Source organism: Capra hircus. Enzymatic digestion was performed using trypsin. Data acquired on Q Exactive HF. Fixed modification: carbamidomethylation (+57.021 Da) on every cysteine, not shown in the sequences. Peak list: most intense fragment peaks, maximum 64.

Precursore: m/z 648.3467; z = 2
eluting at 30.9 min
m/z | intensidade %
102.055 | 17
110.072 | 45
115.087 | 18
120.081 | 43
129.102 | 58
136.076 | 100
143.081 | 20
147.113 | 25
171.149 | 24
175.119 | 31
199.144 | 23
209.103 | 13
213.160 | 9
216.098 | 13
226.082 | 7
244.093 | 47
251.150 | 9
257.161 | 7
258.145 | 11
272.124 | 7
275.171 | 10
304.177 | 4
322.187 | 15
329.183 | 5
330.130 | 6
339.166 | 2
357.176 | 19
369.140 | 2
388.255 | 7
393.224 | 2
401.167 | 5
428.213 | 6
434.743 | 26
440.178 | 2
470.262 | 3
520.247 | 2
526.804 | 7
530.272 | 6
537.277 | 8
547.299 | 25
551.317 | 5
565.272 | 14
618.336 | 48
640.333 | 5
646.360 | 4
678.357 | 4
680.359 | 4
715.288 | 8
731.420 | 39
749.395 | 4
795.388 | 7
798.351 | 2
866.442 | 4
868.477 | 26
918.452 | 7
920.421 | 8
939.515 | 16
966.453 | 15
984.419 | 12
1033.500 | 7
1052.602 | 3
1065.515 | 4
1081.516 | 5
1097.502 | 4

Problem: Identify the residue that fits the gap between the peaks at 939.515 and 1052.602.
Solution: The spacing of 113.087 matches leucine or isoleucine (L/I), whose residue mass is 113.084.

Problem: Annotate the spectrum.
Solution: 102.055: immonium E, 110.072: immonium H, 120.081: immonium F, 175.119: y1, 209.103: int AH, 216.098: a2, 226.082: b2-18, 244.093: b2, 251.150: int HI, 304.177: y2-18, 322.187: y2, 329.183: a3, 339.166: b3-18, 357.176: b3, 393.224: y3, 428.213: b4, 434.743: y8^2, 470.262: y9^2, 526.804: y10^2, 530.272: y5-17, 537.277: a5, 547.299: y5, 565.272: b5, 618.336: y6, 678.357: b6, 731.420: y7, 749.395: b7, 868.477: y8, 939.515: y9, 1052.602: y10

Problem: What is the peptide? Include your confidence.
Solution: NELAHIAPGAFR
Match confidence: almost certain, 99%